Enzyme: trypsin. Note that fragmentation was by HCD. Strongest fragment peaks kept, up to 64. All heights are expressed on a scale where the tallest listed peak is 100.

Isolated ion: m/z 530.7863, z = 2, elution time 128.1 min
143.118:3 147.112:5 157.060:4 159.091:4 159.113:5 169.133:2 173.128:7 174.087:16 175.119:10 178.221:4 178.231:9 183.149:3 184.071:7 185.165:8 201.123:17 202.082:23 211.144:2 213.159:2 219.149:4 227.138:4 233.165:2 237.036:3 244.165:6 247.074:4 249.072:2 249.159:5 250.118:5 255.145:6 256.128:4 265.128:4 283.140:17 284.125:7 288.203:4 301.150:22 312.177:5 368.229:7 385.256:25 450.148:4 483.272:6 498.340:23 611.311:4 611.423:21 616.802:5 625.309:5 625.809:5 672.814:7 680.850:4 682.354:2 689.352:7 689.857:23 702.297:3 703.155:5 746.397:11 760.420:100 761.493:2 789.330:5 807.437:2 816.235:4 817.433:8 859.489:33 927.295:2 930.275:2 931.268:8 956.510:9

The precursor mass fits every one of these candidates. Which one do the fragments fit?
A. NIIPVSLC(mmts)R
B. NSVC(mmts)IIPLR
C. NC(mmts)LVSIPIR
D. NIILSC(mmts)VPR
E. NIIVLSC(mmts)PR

It is B, NSVC(mmts)IIPLR. Matched b and y fragment ions: 1 for A, 10 for B, 4 for C, 1 for D and 1 for E.

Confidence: 99%
Labelled peaks:
| m/z | ion |
|---|---|
| 174.087 | a2 |
| 175.119 | y1 |
| 183.149 | internal IP-CO |
| 184.071 | b2-H2O |
| 202.082 | b2 |
| 211.144 | internal IP |
| 249.072 | internal VC(mmts) |
| 283.140 | b3-H2O |
| 284.125 | b3-NH3 |
| 288.203 | y2 |
| 301.150 | b3 |
| 368.229 | y3-NH3 |
| 385.256 | y3 |
| 450.148 | b4 |
| 498.340 | y4 |
| 611.423 | y5 |
| 760.420 | y6 |
| 859.489 | y7 |